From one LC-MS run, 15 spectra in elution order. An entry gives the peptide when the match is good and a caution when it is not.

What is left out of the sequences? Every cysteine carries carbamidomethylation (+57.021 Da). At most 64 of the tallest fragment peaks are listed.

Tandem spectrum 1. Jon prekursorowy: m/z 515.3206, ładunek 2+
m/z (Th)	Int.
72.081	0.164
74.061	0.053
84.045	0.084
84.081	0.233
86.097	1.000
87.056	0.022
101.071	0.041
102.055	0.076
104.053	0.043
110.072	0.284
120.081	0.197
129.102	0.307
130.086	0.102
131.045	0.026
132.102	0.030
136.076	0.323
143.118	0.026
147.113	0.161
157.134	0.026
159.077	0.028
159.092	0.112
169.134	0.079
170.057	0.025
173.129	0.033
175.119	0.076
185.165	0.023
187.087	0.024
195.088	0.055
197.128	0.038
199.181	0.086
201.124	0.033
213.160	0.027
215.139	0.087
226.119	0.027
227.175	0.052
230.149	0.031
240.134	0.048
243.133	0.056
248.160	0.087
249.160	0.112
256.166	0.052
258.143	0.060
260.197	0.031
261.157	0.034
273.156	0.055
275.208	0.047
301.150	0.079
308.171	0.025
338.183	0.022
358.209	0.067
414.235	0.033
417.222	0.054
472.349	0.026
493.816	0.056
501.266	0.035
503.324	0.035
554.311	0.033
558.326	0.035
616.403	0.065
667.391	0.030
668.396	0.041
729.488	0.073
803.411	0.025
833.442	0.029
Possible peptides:
#1 [Carbamyl]-SGLLLVEKK [70%]
Peak labels: 72.081 = immonium V; 84.045 = immonium E-H2O; 84.081 = immonium K-NH3; 86.097 = immonium L/I; 102.055 = immonium E; 129.102 = y1-H2O; 130.086 = y1-NH3; 131.045 = b1; 147.113 = y1; 170.057 = b2-H2O; 273.156 = a3; 275.208 = y2; 301.150 = b3; 414.235 = b4; 503.324 = y4; 616.403 = y5; 729.488 = y6

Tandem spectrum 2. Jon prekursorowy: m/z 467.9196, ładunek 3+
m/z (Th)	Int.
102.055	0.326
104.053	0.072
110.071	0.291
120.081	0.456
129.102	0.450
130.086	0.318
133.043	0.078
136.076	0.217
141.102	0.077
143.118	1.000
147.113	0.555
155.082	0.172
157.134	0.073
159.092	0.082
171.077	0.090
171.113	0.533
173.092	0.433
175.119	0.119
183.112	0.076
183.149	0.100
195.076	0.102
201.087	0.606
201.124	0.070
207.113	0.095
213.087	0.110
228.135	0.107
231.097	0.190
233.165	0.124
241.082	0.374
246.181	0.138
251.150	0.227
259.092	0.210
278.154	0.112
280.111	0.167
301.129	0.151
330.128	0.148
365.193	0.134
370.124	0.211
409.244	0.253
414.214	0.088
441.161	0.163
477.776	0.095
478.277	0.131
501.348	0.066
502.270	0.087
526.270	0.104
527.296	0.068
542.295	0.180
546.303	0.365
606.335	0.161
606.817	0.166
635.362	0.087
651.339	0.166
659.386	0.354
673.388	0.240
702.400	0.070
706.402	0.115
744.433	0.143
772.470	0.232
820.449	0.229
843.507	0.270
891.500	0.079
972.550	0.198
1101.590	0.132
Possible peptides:
#1 VAEEEALLHYVK as its M+1 isotope [99%]
Theoretical neutral mass: 1399.7347 Da
Source protein: Kinetochore-associated protein 1 (NEMVEDRAFT_v1g204547, A7RZQ2)
Location: 831-842
Peak labels: 102.055 = immonium E; 110.071 = immonium H; 129.102 = y1-H2O; 130.086 = y1-NH3; 136.076 = immonium Y; 143.118 = a2; 147.113 = y1; 171.113 = b2; 173.092 = internal-AE-CO; 201.087 = internal-AE; 231.097 = internal-EE-CO; 241.082 = internal-EE-H2O; 246.181 = y2; 251.150 = internal-LH; 259.092 = internal-EE; 301.129 = internal-HY; 330.128 = internal-AEE; 409.244 = y3; 414.214 = internal-LHY; 477.776 = y8-H2O++; 478.277 = y8-H2O++ 13C; 527.296 = internal-LLHY; 542.295 = y9-H2O++; 546.303 = y4; 606.817 = y10-H2O++; 651.339 = y11++; 659.386 = y5; 772.470 = y6; 843.507 = y7; 972.550 = y8; 1101.590 = y9

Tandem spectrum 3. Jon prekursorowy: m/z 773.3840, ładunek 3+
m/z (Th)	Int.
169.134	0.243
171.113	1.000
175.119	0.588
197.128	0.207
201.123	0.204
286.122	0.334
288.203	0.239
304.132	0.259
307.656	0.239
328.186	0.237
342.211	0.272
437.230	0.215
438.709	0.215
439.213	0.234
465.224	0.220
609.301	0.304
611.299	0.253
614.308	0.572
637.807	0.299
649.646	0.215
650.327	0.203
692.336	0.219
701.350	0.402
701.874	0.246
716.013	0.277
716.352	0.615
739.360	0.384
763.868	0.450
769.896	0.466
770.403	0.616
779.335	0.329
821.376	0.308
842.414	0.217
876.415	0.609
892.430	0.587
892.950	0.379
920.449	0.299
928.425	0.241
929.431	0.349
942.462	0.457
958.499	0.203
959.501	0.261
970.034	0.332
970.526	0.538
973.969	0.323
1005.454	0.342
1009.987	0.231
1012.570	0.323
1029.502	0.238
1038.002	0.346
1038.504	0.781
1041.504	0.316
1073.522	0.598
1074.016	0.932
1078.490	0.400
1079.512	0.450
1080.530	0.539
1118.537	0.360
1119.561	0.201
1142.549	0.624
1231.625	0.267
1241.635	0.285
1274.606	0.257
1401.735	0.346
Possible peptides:
#1 GIAGAYNMHGLLLEHQCLYR as its M+2 isotope [99%]
Theoretical neutral mass: 2315.1303 Da
Source protein: Tetratricopeptide repeat protein 37 (NEMVEDRAFT_v1g116212, A7SF84)
Location: 946-965
Peak labels: 171.113 = b2; 175.119 = y1; 438.709 = y6++; 439.213 = internal-MHGL; 611.299 = y4; 692.336 = y17+++; 716.013 = y18+++; 716.352 = y18+++ 13C; 739.360 = y5; 769.896 = y12++; 770.403 = y12++ 13C; 876.415 = y6; 892.430 = y14++; 973.969 = y15++; 1005.454 = y7; 1029.502 = y17-NH3++; 1038.002 = y17++; 1038.504 = y17++ 13C; 1073.522 = y18++; 1074.016 = y18++ 13C; 1118.537 = y8; 1231.625 = y9; 1401.735 = y11

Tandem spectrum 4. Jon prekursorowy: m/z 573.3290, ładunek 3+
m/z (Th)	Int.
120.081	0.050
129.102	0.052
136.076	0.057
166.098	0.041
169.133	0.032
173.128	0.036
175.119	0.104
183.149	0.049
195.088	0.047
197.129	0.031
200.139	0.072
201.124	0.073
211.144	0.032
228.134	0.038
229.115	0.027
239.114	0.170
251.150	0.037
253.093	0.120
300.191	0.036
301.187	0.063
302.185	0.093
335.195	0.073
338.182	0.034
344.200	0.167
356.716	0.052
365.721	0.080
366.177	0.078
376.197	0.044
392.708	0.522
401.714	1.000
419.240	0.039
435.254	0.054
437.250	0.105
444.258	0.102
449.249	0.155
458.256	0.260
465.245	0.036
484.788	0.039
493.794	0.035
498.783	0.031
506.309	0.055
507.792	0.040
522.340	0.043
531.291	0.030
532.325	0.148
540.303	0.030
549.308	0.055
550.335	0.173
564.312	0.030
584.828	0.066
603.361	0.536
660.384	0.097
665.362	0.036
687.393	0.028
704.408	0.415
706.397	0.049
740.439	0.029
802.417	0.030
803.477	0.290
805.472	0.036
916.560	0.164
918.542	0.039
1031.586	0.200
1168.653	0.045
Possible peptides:
#1 HTVVLHDLVTPIFAR [75%]
Peak labels: 120.081 = immonium F; 173.128 = internal-TV-CO; 175.119 = y1; 183.149 = internal-PI-CO; 201.124 = internal-TV; 211.144 = internal-PI; 239.114 = b2; 251.150 = internal-LH; 253.093 = internal-HD; 300.191 = internal-TVV; 302.185 = y5++; 335.195 = b6-H2O++; 338.182 = b3; 344.200 = b6++; 366.177 = internal-LHD; 376.197 = y3-NH3; 392.708 = b7-H2O++; 401.714 = b7++; 419.240 = b4-H2O; 437.250 = b4; 449.249 = b8-H2O++; 458.256 = b8++; 465.245 = internal-VLHD; 498.783 = b9-H2O++; 506.309 = y4; 507.792 = b9++; 522.340 = a5; 532.325 = b5-H2O; 549.308 = b10-H2O++; 550.335 = b5; 584.828 = y10++; 603.361 = y5; 687.393 = b6; 704.408 = y6; 740.439 = y13++; 802.417 = b7; 803.477 = y7; 916.560 = y8; 1031.586 = y9; 1168.653 = y10

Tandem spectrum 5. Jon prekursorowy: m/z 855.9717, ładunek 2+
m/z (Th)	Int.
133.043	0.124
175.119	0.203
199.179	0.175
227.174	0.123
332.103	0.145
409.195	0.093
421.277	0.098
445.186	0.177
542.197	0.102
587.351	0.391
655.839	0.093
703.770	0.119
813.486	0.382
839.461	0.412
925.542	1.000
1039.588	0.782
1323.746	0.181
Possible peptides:
#1 LLCGNLNPLQGELIR as its M+1 isotope [90%]
Theoretical neutral mass: 1708.9294 Da
Source protein: ATP-binding cassette sub-family F member 1 (NEMVEDRAFT_v1g172449, A7SNE4)
Location: 394-408
Peak labels: 133.043 = immonium C(cam); 175.119 = y1; 199.179 = a2; 227.174 = b2; 332.103 = internal-CGN; 445.186 = internal-LCGN; 587.351 = y5; 925.542 = y8; 1039.588 = y9; 1323.746 = y12

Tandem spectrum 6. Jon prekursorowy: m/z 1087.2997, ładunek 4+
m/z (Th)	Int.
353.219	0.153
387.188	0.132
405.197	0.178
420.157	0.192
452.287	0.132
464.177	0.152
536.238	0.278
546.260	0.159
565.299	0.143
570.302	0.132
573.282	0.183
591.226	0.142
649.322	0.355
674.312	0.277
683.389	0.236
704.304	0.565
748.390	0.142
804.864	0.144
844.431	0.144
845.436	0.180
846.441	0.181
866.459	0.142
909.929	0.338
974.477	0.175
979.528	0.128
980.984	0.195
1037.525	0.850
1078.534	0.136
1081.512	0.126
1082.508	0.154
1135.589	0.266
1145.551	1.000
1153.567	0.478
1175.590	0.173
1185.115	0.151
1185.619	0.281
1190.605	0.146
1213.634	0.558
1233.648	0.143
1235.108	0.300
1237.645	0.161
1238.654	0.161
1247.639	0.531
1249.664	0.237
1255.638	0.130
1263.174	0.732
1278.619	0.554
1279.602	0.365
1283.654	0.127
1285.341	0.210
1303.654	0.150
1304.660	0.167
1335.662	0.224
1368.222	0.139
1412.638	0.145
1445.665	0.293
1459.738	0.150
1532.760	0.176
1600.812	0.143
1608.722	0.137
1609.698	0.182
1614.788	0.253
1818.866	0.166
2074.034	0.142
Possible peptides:
#1 VFVSHLGLNSLYESGYHGIPVVGVPIYGDQPDNAVLMEEK as its M+3 isotope [90%]
Theoretical neutral mass: 4342.1620 Da
Source protein: Glucuronosyltransferase (NEMVEDRAFT_v1g111143, A7SAP9)
Location: 226-265
Peak labels: 353.219 = internal-PVVG; 387.188 = y3-H2O; 405.197 = y3; 452.287 = internal-PVVGV; 464.177 = internal-YGDQ; 536.238 = y4; 570.302 = b5; 573.282 = y10++; 649.322 = y5; 674.312 = internal-PIYGDQ; 683.389 = b6; 748.390 = y6; 804.864 = y14++; 909.929 = y16++; 980.984 = b18++; 1037.525 = b19++; 1078.534 = y20-NH3++; 1135.589 = b21++; 1145.551 = y10; 1175.590 = b33+++; 1185.115 = b22++; 1185.619 = b22++ 13C; 1213.634 = b23++; 1263.174 = b24++; 1368.222 = b26++; 1445.665 = y13; 1459.738 = b13; 1608.722 = y14; 1818.866 = y16; 2074.034 = b19

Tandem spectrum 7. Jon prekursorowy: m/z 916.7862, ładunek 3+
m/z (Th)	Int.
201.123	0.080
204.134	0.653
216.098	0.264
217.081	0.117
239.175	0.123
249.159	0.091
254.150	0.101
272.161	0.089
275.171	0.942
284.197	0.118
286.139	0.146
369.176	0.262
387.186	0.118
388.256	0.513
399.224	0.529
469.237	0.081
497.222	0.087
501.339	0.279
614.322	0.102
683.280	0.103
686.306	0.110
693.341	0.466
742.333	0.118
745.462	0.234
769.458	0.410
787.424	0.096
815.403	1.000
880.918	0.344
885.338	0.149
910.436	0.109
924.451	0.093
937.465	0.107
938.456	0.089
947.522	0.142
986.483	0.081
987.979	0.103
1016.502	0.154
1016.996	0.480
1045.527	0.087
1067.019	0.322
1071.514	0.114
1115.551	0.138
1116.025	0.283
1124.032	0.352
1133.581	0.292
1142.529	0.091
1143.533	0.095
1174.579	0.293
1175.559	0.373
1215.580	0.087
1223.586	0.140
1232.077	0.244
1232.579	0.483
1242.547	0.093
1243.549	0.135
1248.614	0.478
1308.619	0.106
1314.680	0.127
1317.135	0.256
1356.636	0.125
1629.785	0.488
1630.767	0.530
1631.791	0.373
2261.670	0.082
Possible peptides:
#1 IGLDTNTGTLMPFHDADSDMLLIAGK as its M+2 isotope [99%]
Theoretical neutral mass: 2745.3354 Da
Source protein: Coronin (NEMVEDRAFT_v1g157985, A7RFP3)
Location: 256-281
Peak labels: 204.134 = y2; 216.098 = internal-TN; 217.081 = internal-DT; 254.150 = internal-GTL-H2O; 272.161 = internal-GTL; 275.171 = y3; 284.197 = b3; 286.139 = internal-GLD; 387.186 = internal-GLDT; 388.256 = y4; 399.224 = b4; 501.339 = y5; 614.322 = b6; 683.280 = internal-PFHDAD; 693.341 = y13++; 745.462 = y7; 815.403 = y15++; 880.918 = y16++; 910.436 = parent-NH3+++; 937.465 = y17++; 947.522 = y9; 987.979 = y18++; 1016.502 = y19++; 1016.996 = y19++ 13C; 1045.527 = y10-NH3; 1067.019 = y20++; 1124.032 = y21++; 1133.581 = y11; 1174.579 = y22++; 1223.586 = y23-NH3++; 1232.077 = y23++; 1232.579 = y23++ 13C; 1248.614 = y12; 1308.619 = y25-NH3++; 1317.135 = y25++; 1629.785 = y15

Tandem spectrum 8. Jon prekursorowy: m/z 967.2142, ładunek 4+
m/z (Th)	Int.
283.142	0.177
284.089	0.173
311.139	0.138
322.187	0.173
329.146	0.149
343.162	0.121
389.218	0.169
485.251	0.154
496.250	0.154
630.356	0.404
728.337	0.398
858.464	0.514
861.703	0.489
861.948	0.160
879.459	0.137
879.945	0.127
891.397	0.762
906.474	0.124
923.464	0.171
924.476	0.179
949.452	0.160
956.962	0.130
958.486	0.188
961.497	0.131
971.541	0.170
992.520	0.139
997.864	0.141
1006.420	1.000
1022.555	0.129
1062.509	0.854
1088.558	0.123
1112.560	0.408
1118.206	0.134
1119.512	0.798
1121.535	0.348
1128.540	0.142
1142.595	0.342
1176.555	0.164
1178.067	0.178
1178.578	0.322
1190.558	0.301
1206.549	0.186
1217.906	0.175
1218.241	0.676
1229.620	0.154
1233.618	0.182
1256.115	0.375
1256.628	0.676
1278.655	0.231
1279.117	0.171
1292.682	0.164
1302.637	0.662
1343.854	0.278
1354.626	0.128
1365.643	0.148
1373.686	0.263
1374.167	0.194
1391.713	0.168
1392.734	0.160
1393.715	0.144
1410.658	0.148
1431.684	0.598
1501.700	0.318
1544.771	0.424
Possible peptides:
#1 NVNSVGYKPDYAGFEVPDRFVVGYALDYNEYFR as its M+2 isotope [90%]
Theoretical neutral mass: 3862.8267 Da
Source protein: Hypoxanthine phosphoribosyltransferase (NEMVEDRAFT_v1g131270, A7STM7)
Location: 158-190
Peak labels: 311.139 = b3-NH3; 322.187 = y2; 389.218 = internal-YKP; 485.251 = y3; 496.250 = b5-H2O; 728.337 = y5; 891.397 = y6; 1006.420 = y7; 1062.509 = y17++; 1119.512 = y8; 1128.540 = b20++; 1176.555 = y19++; 1178.067 = b21++; 1178.578 = b21++ 13C; 1190.558 = y9; 1256.115 = b23++; 1365.643 = b13; 1501.700 = y25++

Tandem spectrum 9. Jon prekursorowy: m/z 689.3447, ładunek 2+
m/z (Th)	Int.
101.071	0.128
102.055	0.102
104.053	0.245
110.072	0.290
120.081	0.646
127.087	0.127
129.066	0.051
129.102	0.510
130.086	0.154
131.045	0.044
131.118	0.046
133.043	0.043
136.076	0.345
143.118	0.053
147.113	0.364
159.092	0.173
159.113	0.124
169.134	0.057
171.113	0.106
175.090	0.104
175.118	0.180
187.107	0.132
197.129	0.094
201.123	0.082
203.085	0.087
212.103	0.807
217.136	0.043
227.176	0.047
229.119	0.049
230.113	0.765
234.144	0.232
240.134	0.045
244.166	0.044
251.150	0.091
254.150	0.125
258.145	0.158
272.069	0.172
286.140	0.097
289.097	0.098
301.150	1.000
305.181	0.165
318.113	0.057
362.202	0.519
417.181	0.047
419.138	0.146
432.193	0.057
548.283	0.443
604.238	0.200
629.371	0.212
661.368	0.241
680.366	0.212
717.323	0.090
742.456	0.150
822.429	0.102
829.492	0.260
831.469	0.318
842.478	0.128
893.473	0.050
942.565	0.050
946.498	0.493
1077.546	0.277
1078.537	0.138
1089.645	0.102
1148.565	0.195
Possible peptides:
#1 [Carbamyl]-SVAMDGLLWGASK [90%]
Theoretical neutral mass: 1376.6758 Da
Source protein: Elongation factor 1-delta (NEMVEDRAFT_v1g219557, A7SYL3)
Location: 203-215
Peak labels: 101.071 = internal-GA-CO; 104.053 = immonium M; 129.066 = internal-GA; 129.102 = y1-H2O; 130.086 = y1-NH3; 131.045 = b1; 143.118 = internal-VA-CO; 147.113 = y1; 159.092 = immonium W; 171.113 = internal-VA; 175.090 = internal-AM-CO; 203.085 = internal-AM; 212.103 = b2-H2O; 227.176 = internal-LL; 230.113 = b2; 234.144 = y2; 286.140 = internal-DGL; 301.150 = b3; 305.181 = y3; 318.113 = internal-AMD; 362.202 = y4; 417.181 = internal-VAMD; 432.193 = b4; 548.283 = y5; 604.238 = b6; 661.368 = y6; 717.323 = b7; 831.469 = y8; 946.498 = y9; 1077.546 = y10; 1148.565 = y11

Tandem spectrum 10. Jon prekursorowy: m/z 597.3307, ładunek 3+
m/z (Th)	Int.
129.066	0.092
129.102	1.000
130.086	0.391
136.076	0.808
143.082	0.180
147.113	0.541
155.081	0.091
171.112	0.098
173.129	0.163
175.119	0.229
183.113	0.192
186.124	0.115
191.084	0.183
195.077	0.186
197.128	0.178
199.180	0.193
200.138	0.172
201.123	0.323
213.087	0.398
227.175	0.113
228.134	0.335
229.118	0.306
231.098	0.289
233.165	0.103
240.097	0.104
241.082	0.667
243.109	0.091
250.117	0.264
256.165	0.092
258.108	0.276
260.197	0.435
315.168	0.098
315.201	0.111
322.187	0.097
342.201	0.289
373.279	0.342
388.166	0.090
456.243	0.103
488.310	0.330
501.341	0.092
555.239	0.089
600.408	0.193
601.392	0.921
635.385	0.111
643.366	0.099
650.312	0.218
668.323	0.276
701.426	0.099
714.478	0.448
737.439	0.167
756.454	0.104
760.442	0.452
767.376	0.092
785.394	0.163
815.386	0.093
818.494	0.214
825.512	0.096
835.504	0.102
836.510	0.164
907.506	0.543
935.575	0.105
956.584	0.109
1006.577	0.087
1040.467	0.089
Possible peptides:
#1 EEEGKLFNQLLDILK as its M+1 isotope [99%]
Theoretical neutral mass: 1787.9669 Da
Source protein: RNA helicase aquarius (NEMVEDRAFT_v1g172247, A7SMW5)
Location: 269-283
Peak labels: 129.102 = y1-H2O; 130.086 = y1-NH3; 147.113 = y1; 231.098 = a2; 241.082 = b2-H2O; 260.197 = y2; 315.168 = internal-EGK; 342.201 = internal-LLD; 373.279 = y3; 488.310 = y4; 555.239 = b5-H2O; 601.392 = y5; 668.323 = b6-H2O; 701.426 = y12++; 714.478 = y6; 815.386 = b7-H2O; 825.512 = y7-NH3; 956.584 = y8

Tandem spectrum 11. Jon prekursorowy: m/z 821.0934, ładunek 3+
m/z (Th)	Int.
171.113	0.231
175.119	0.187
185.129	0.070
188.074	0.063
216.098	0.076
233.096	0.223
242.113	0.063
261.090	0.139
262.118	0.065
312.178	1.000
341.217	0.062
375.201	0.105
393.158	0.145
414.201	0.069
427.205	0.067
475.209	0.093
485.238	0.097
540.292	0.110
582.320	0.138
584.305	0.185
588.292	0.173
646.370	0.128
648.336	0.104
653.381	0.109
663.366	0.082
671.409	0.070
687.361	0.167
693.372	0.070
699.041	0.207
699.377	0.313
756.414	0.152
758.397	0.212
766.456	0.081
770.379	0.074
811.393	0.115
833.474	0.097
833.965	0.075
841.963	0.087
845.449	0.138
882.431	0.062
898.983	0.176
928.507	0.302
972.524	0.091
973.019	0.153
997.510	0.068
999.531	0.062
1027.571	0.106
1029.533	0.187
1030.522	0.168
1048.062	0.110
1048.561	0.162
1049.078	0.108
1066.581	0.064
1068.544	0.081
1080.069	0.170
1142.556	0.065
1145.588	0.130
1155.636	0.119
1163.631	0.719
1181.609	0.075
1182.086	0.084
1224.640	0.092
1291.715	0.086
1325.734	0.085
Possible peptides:
#1 VAMTNFMNFLKPGGWLIIDHR as its M+1 isotope [99%]
Theoretical neutral mass: 2459.2606 Da
Source protein: Glycine N-methyltransferase (NEMVEDRAFT_v1g173936, A7SSQ7)
Location: 157-177
Peak labels: 171.113 = b2; 175.119 = y1; 216.098 = internal-TN; 233.096 = internal-MT; 262.118 = internal-NF; 312.178 = y2; 375.201 = internal-NFL; 393.158 = internal-NFM; 427.205 = y3; 540.292 = y4; 582.320 = y10++; 646.370 = y11++; 653.381 = y5; 766.456 = y6; 833.474 = y14++; 898.983 = y15++; 972.524 = y16++; 973.019 = y16++ 13C; 1029.533 = y17++; 1048.561 = y9-H2O; 1066.581 = y9; 1080.069 = y18++; 1145.588 = y19++; 1163.631 = y10; 1291.715 = y11

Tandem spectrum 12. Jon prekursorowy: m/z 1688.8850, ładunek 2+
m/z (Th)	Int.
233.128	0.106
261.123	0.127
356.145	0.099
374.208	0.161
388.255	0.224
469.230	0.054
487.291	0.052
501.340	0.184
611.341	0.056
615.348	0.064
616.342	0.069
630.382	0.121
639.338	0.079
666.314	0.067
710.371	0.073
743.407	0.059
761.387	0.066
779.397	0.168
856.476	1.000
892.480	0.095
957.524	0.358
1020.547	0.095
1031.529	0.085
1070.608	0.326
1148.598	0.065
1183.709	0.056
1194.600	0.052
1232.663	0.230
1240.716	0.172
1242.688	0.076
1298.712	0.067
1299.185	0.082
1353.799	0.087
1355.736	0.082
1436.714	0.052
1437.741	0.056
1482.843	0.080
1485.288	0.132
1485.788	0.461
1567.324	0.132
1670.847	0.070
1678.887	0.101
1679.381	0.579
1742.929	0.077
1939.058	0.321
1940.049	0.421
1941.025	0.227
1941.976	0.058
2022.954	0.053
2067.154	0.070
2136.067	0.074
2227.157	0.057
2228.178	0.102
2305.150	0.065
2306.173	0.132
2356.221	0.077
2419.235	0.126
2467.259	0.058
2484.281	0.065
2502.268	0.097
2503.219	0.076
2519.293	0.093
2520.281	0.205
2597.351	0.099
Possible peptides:
#1 EIYPYILQQ[Deamidated]CKPVMEELGILTPEELGLAK as its M+1 isotope [90%]
Theoretical neutral mass: 3374.7394 Da
Source protein: Cytochrome c oxidase subunit 5A, mitochondrial (NEMVEDRAFT_v1g175253, A7SX99)
Location: 82-110
Peak labels: 233.128 = internal-YP-CO; 261.123 = internal-YP; 356.145 = internal-PEE; 374.208 = internal-IYP; 388.255 = y4; 469.230 = internal-PEEL; 487.291 = internal-PYIL; 501.340 = y5; 615.348 = internal-PYILQ; 630.382 = y6; 639.338 = internal-PEELGL; 666.314 = b5; 761.387 = b6-H2O; 779.397 = b6; 856.476 = y8; 892.480 = b7; 957.524 = y9; 1020.547 = b8; 1070.608 = y10; 1183.709 = y11; 1240.716 = y12; 1299.185 = y23++; 1353.799 = y13; 1355.736 = y24++; 1482.843 = y14; 1485.788 = y26++; 1567.324 = y27++; 1679.381 = parent-H2O++; 1742.929 = y16; 1939.058 = y18; 1940.049 = y18 13C; 2022.954 = b16; 2067.154 = y19; 2136.067 = b17; 2227.157 = y20; 2228.178 = y20 13C; 2306.173 = b19; 2356.221 = y21; 2419.235 = b20; 2467.259 = y22-NH3; 2484.281 = y22; 2502.268 = b21-H2O; 2503.219 = b21-NH3; 2520.281 = b21; 2597.351 = y23

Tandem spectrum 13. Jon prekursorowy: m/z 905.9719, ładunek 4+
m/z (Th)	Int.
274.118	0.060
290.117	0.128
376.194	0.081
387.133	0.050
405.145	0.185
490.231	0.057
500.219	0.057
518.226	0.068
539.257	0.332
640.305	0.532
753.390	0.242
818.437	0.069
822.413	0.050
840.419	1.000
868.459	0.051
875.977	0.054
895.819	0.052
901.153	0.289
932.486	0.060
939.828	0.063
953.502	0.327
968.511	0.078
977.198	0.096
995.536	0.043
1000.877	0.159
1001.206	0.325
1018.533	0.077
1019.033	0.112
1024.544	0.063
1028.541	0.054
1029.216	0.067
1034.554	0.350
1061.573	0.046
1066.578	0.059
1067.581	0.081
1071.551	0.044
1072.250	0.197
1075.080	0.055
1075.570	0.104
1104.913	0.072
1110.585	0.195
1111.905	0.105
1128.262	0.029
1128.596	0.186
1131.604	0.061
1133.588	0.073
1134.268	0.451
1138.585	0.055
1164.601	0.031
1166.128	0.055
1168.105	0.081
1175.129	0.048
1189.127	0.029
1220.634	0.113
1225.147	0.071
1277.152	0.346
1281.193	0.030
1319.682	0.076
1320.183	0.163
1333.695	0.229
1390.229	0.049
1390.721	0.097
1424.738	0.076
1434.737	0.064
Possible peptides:
#1 SMADLTAIDVPSRPYRFEIIYNLLSLTYNSR as its M+2 isotope [99%]
Theoretical neutral mass: 3617.8552 Da
Source protein: NADH dehydrogenase [ubiquinone] iron-sulfur protein 3, mitochondrial (NEMVEDRAFT_v1g25207, A7SGV0)
Location: 53-83
Peak labels: 290.117 = b3; 376.194 = y3; 387.133 = b4-H2O; 405.145 = b4; 490.231 = a5; 500.219 = b5-H2O; 518.226 = b5; 539.257 = y4; 640.305 = y5; 753.390 = y6; 822.413 = y7-H2O; 840.419 = y7; 901.153 = y22+++; 953.502 = y8; 977.198 = y24+++; 1000.877 = y25+++; 1001.206 = y25+++ 13C; 1034.554 = y26+++; 1066.578 = y9; 1067.581 = y9 13C; 1072.250 = y27+++; 1110.585 = y28+++; 1131.604 = y18++; 1134.268 = y29+++; 1138.585 = b20++; 1277.152 = b22++; 1333.695 = b23++; 1390.229 = b24++; 1390.721 = b24++ 13C; 1424.738 = b25-H2O++

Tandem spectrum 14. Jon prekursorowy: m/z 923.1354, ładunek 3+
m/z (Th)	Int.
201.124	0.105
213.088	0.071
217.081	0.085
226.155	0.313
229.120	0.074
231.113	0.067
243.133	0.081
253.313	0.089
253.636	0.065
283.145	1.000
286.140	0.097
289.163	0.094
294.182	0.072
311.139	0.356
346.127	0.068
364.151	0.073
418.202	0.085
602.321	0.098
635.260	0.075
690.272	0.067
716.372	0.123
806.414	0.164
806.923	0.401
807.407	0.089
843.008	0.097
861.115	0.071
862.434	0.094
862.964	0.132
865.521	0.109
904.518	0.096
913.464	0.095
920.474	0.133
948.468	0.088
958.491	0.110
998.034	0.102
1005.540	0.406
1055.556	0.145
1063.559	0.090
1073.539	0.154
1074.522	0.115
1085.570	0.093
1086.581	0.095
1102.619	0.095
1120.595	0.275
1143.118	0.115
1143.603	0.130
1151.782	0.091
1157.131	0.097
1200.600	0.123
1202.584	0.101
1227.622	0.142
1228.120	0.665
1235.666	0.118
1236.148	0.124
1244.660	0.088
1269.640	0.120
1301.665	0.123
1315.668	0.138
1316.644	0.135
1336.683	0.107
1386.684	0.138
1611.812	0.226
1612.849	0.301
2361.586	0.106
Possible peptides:
#1 YFTDEVGIDLPKAIEDELNALENR as its M+3 isotope [99%]
Theoretical neutral mass: 2763.3603 Da
Source protein: phosphoenolpyruvate carboxykinase (GTP) (NEMVEDRAFT_v1g166166, A7S416)
Location: 591-614
Peak labels: 283.145 = a2; 286.140 = internal-EVG; 289.163 = y2; 311.139 = b2; 346.127 = internal-TDE; 364.151 = internal-FTD; 418.202 = y3; 602.321 = y5; 716.372 = y6; 806.414 = y14++; 806.923 = y14++ 13C; 862.964 = y15++; 920.474 = y16++; 958.491 = y8; 1005.540 = y18++; 1073.539 = y9; 1202.584 = y10; 1227.622 = y22++; 1228.120 = y22++ 13C; 1315.668 = y11; 1386.684 = y12; 1611.812 = y14

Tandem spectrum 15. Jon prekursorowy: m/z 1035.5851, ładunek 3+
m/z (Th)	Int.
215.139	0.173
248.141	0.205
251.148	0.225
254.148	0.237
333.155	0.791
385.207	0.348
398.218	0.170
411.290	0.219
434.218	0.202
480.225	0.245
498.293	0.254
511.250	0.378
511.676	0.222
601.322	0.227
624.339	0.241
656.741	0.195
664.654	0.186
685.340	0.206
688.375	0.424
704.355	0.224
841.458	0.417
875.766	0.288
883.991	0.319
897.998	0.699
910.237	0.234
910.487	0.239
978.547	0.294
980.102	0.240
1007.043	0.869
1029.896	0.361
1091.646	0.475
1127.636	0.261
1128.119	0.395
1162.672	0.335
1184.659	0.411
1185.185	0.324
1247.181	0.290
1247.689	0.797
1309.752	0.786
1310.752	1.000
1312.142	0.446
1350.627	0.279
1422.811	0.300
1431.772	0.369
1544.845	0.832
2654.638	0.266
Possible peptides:
#1 LEAALIPFRDFASLHLFALQLLINSYK as its M+1 isotope [99%]
Theoretical neutral mass: 3102.7270 Da
Source protein: Uncharacterized protein (NEMVEDRAFT_v1g243071, A7S5U8)
Location: 246-272
Peak labels: 215.139 = a2; 251.148 = internal-LH; 385.207 = b4; 398.218 = internal-HLF; 498.293 = b5; 511.250 = y4; 624.339 = y5; 841.458 = b15++; 897.998 = b16++; 978.547 = y8; 1007.043 = b18++; 1091.646 = y9; 1127.636 = b20++; 1162.672 = y10; 1247.181 = y21++; 1247.689 = y21++ 13C; 1309.752 = y11; 1310.752 = y11 13C; 1422.811 = y12; 1431.772 = b13; 1544.845 = b14

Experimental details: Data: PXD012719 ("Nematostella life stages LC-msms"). Material from Nematostella vectensis was analysed. Protein digestion was performed with trypsin. The spectra come from Q Exactive, and fragmentation was by HCD.